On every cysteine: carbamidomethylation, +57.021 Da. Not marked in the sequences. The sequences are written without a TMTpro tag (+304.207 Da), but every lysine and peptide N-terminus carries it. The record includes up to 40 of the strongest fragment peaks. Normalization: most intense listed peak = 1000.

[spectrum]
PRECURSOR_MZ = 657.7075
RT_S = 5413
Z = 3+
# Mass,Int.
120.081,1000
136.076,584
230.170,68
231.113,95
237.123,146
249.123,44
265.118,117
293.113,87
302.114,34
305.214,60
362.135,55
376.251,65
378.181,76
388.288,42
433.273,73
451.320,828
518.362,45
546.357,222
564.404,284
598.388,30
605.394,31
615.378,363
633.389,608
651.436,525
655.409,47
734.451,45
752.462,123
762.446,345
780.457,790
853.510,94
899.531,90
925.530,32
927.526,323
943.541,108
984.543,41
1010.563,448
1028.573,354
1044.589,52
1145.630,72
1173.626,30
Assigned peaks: y1 451.32, y2 564.40, y3 651.44, y5 943.54, y6 1044.59, b1 376.25, b2 433.27, b3 546.36, b4 633.39, b5 780.46, b6 927.53, b7 1028.57, y5-H2O 925.53, b4-H2O 615.38, b5-H2O 762.45, b7-H2O 1010.56, b8-H2O 1173.63, a3 518.36, a4 605.39, a5 752.46, a6 899.53, int FT-H2O 231.11, int TY-CO 237.12, int FT 249.12, int TY 265.12, int YE 293.11, imm. F 120.08, imm. Y 136.08, cleaved tag 305.21
Top candidate: AGLSFFTYESLK
Estimated confidence: near certain
Elemental formula: C81[13C]14H145N15[15N]4O25
Intensity explained: 93%
Bond coverage: 10 of 11
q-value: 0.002
Protein match: Mitochondrial coenzyme A transporter SLC25A42 (Slc25a42, P0C546)
Organism: Rattus norvegicus

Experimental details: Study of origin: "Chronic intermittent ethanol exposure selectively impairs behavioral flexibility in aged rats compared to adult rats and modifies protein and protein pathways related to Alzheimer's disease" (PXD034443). The sample material stems from Rattus norvegicus. Sample conditions: material: hippocampus; time: young adult (8 weeks old at start); tmt mix: ethanol gavage and water gavage rats; fraction: 17. Cleavage enzyme: trypsin. Data were collected on Q Exactive HF.